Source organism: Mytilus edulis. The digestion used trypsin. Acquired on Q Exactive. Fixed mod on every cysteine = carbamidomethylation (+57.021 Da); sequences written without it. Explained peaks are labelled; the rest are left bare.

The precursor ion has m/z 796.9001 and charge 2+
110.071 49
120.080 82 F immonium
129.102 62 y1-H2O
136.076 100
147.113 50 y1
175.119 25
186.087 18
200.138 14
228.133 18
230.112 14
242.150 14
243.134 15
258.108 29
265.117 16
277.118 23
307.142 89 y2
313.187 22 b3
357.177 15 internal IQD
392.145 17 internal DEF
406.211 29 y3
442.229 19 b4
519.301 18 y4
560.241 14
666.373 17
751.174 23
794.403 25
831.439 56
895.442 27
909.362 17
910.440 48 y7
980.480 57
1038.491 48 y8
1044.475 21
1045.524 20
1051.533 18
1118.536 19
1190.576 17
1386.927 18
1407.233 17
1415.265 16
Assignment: LAQEIQDEFLVCK
Confidence in the match: 0.99
Modifications: only the fixed ones
Molecular formula: C70H113N17O23S
Monoisotopic mass: 1591.7916 Da
Error: -3.7 ppm
Matched intensity: 41%
Bonds covered: 8 of 12
Neutral mass: 1591.786 Da
Order taken from the database: L1-Q3, D7-F9